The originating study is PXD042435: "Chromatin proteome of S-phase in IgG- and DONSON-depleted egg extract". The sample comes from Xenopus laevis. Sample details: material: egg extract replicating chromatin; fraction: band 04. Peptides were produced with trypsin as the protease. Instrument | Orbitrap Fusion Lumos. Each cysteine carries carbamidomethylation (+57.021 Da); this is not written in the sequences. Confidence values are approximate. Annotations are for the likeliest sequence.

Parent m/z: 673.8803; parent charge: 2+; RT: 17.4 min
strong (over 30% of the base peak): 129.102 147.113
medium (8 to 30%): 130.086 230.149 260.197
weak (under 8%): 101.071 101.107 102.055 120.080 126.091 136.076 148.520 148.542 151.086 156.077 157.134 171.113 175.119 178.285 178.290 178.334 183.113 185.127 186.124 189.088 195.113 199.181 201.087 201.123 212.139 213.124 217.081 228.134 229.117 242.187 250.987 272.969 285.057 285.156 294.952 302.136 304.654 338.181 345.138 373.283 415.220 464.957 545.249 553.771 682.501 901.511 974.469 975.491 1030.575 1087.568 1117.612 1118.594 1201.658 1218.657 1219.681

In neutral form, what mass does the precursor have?
In daltons, 1345.746, from (m/z − 1.00728) × 2.

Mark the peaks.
{"y1-H2O": 129.102, "y1": 147.113, "y2": 260.197, "y1-NH3": 130.086, "b2": 230.149, "b9": 974.469, "y10": 1117.612, "b10": 1087.568, "imm. E": 102.055, "b2-H2O": 212.139, "y3": 373.283, "a1": 101.107, "int SEQ": 345.138, "y11": 1218.657, "int TAE": 302.136, "y9": 1030.575, "b2-NH3": 213.124, "y2-H2O": 242.187, "int TAEL": 415.220, "imm. Q": 101.071}

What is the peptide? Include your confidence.
KTSEQVTAELIK
P(correct): 99%

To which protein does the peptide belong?
Bifunctional 3'-5' exonuclease/ATP-dependent helicase WRN (wrn, O93530), residues 718 to 729; number of other genes with the same peptide: 2.

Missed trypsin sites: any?
1 found, after K1.